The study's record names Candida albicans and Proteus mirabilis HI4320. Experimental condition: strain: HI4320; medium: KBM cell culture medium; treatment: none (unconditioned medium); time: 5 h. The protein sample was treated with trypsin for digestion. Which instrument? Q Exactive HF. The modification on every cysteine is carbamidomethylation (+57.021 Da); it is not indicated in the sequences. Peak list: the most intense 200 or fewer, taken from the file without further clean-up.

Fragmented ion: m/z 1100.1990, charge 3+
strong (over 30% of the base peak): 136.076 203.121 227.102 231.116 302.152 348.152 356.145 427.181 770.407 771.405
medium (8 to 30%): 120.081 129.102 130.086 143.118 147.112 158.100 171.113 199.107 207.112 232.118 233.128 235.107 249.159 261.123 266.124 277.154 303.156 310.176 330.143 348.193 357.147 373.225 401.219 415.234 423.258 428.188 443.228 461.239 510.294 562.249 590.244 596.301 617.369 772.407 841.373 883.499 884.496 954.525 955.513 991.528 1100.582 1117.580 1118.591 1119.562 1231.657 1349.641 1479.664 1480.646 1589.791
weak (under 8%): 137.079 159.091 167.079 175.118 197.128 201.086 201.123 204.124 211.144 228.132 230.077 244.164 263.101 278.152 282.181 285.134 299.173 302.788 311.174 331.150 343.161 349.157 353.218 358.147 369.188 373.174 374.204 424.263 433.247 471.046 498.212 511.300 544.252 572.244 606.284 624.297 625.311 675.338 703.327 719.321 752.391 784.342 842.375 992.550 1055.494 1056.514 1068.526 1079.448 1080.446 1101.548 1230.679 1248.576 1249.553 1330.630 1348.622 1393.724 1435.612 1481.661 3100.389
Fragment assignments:
  147.112 y1 +K
  310.176 y2 +Y
  423.258 y3 +L
  510.294 y4 +S
  770.407 y6 +PY
  883.499 y7 +L
  954.525 y8 +A
  1117.580 y9 +Y
  1230.679 y10 +L
  1393.724 y11 +Y
  1056.514 y27³⁺
  231.116 b2 +MV
  302.152 b3 +A
  401.219 b4 +V
  624.297 b11²⁺
  1348.622 b12 +T
  1479.664 b13 +M
  129.102 y1-H2O
  130.086 y1-NH3
  752.391 y6-H2O
  433.247 y7-H2O²⁺
  1330.630 b12-H2O
  203.121 a2
  373.225 a4
  143.118 internal VA-CO
  171.113 internal VA
  199.107 internal PE-CO
  201.086 internal EA
  201.123 internal SL
  207.112 internal AY-CO
  211.144 internal LP
  227.102 internal PE
  233.128 internal PY-CO
  235.107 internal AY
  249.159 internal YL-CO
  261.123 internal PY
  263.101 internal FD
  266.124 internal HQ
  277.154 internal YL
  282.181 internal ALP
  285.134 internal FH
  330.143 internal PYS-H2O
  348.152 internal PYS
  348.193 internal AYL
  356.145 internal PEE
  374.204 internal LPY
  427.181 internal PEEA
  461.239 internal LPYS
  498.212 internal HQTM
  590.244 internal PEEAY
  703.327 internal PEEAYL
  120.081 imm F
  136.076 imm Y
  137.079 imm Y M+1
  204.124 a2 M+1
  232.118 b2 M+1
  303.156 b3 M+1
  331.150 internal PYS-H2O M+1
  349.157 internal PYS M+1
  357.147 internal PEE M+1
  424.263 y3 M+1
  428.188 internal PEEA M+1
  511.300 y4 M+1
  771.405 y6 M+1
  772.407 y6 M+2
  884.496 y7 M+1
  1118.591 y9 M+1
Top candidate: MVAVFDTAFHQTMPEEAYLYALPYSLYK
Confidence: near certain
Chemical formula: C156H224N32O43S2
Mass error: -0.4 ppm
Intensity explained: 75%
Bonds covered: 17 of 27
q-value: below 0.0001
Species: Proteus mirabilis
Observed mass: 3297.575 Da